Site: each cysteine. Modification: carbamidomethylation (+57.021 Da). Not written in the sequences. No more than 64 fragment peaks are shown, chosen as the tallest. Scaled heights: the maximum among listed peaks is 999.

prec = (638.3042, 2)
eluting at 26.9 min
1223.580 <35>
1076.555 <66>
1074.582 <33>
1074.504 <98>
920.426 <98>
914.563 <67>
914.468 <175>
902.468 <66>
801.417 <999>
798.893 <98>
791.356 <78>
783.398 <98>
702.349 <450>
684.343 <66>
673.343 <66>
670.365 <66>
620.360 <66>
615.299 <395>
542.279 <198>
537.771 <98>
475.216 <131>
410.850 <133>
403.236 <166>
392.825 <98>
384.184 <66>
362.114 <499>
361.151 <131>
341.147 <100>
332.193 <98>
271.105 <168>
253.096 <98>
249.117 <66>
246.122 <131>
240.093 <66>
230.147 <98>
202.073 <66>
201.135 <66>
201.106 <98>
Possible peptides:
- NSCIVSPDAGGAK (very strong)
PTMs: only the fixed ones
Calculated monoisotopic mass: 1274.5925 Da
Backbone bonds with an ion: 7 of 12
Order not shown by the fragments: N1-S2, P7-D8, G10-K13
Peak assignments:
801.417 y(9)
362.114 b(3)
702.349 y(8)
615.299 y(7)
403.236 y(5)
341.147 int(PDAG)
332.193 y(4)
537.771 y(11)^2+
783.398 y(9)-H2O
1074.504 y(11)
684.343 y(8)-H2O

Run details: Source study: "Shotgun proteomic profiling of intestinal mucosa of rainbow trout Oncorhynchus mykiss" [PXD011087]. In terms of species, the sample is from Oncorhynchus mykiss. Recorded for this sample: material: posterior intestinal mucosa; treatment: Yersinia ruckeri biotype 1 (CSF007-82) bath exposure; time: 3 days post exposure; extract: FASP tryptic digest. Cleavage enzyme: trypsin. MS used: TripleTOF 5600.